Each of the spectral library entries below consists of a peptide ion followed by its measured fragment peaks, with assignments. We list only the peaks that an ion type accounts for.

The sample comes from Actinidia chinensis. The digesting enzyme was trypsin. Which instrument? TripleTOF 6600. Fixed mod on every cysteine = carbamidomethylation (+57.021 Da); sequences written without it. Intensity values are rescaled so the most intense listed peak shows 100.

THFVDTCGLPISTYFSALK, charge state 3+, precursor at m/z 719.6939
129.103 = 3 <y1-H2O>, 130.087 = 3 <y1-NH3>, 136.076 = 4 <imm Y>, 147.114 = 3 <y1>, 171.112 = 2 <GL internal>,
239.111 = 4 <b2>, 386.190 = 2 <b3>, 418.264 = 2 <y4>, 459.687 = 2 <b8^2>, 485.252 = 3 <b4>,
516.236 = 3 <b9^2>, 563.812 = 39 <y10^2>, 564.761 = 3 <b10^2>, 565.339 = 4 <y5>, 600.281 = 3 <b5>,
683.313 = 4 <b6-H2O>, 701.330 = 5 <b6>, 728.387 = 8 <y6>, 829.447 = 4 <y7>, 900.364 = 4 <b8-H2O>,
916.469 = 46 <y8>, 918.376 = 50 <b8>, 1003.466 = 6 <a9>, 1013.442 = 4 <b9-H2O>, 1029.557 = 7 <y9>,
1031.453 = 45 <b9>, 1108.602 = 2 <y10-H2O>, 1126.620 = 100 <y10>
P(correct): 99%

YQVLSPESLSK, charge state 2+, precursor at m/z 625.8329
129.103 = 3 <y1-H2O>, 136.076 = 36 <imm Y>, 147.113 = 2 <y1>, 264.133 = 3 <a2>, 275.104 = 11 <b2-NH3>,
292.129 = 61 <b2>, 314.133 = 2 <SPE internal>, 374.168 = 2 <b3-NH3>, 391.201 = 26 <b3>, 434.262 = 4 <y4>,
535.299 = 5 <y10-H2O^2>, 544.304 = 2 <y10^2>, 591.315 = 3 <b5>, 660.357 = 21 <y6>, 747.390 = 44 <y7>,
860.471 = 56 <y8>, 941.531 = 2 <y9-H2O>, 959.540 = 100 <y9>, 1070.566 = 6 <y10-NH3>
P(correct): 99%

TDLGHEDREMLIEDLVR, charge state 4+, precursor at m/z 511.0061
102.055 = 13 <imm E>, 104.054 = 7 <imm M>, 175.121 = 17 <y1>, 274.190 = 28 <y2>, 330.166 = 7 <b3>,
387.269 = 20 <y3>, 502.299 = 100 <y4>, 527.230 = 15 <b9^2>, 613.334 = 20 <y5-H2O>, 631.340 = 73 <y5>,
640.289 = 9 <b11-H2O^2>, 857.507 = 7 <y7>, 1184.494 = 64 <b10>, 1297.582 = 98 <b11>, 1410.667 = 7 <b12>,
1711.844 = 16 <y14>
P(correct): 99%